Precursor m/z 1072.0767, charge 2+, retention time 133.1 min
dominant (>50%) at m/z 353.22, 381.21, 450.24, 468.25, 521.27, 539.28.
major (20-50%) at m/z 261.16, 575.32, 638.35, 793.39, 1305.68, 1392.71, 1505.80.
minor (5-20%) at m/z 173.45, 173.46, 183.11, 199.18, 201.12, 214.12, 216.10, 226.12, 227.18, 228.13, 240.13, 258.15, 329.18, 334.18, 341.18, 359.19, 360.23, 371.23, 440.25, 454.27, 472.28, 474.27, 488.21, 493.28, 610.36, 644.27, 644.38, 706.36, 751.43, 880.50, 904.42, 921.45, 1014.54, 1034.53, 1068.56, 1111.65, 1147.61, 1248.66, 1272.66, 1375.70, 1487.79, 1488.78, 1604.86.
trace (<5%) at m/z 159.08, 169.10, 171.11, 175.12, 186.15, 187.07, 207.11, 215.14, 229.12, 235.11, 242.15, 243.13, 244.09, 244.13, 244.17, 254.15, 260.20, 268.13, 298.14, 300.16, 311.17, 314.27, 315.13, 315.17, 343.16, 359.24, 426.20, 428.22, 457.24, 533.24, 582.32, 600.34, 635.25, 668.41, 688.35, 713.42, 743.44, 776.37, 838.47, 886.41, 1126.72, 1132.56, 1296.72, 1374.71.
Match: [-17.0265]-QVGLSAVISGTLLQSMTNVNK
Confidence: confident
Molecular formula: C92H159N25O31S
Precursor mass error: +1.6 ppm
Backbone bonds with an ion: 17 of 20
Source protein: Branched-chain amino acid ABC transporter, permease protein (mglC, D5RD14)
Precursor neutral mass: 2142.139 Da
Order not shown by the fragments: Q1-G3, N20-K21
Peak assignments:
mz,ion
381.21,b4
521.27,b6-H2O
353.22,a4
450.24,b5-H2O
539.28,b6
468.25,b5
638.35,b7
1392.71,y13
1505.80,y14
793.39,y7
261.16,y2
575.32,y5
1305.68,y12
1034.53,y9
706.36,y6
240.13,a3
751.43,b8
921.45,y8
474.27,y4
183.11,a2
258.15,int GLS
904.42,y8-NH3
199.18,int LL-CO
227.18,int LL
1375.70,y13-NH3
329.18,int LQS
201.12,int LS
216.10,int QS
610.36,a7
1147.61,y10
1604.86,y15
360.23,y3
1248.66,y11
440.25,a5
1488.78,y14-NH3
214.12,int NV
359.19,int ISGT
1487.79,y14-H2O
371.23,int LSAV
1374.71,y13-H2O
315.17,int TNV
171.11,int GL
215.14,int TL
838.47,b9
159.08,int SA
268.13,b3
311.17,int LQS-H2O
688.35,y6-H2O
776.37,y7-NH3
242.15,int LQ
457.24,y4-NH3
244.13,y2-NH3

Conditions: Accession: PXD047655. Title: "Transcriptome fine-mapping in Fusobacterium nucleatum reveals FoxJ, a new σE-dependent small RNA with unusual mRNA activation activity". Organism(s): Fusobacterium nucleatum subsp. nucleatum ATCC 23726. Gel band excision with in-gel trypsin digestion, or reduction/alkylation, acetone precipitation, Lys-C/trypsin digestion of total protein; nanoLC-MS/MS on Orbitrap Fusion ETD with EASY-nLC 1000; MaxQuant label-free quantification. The sample: strain: ATCC 23726; material: cells; genome: NZ_CP028109.1. Digest: trypsin. Mass spectrometer: Orbitrap Fusion. Fragmentation method: HCD.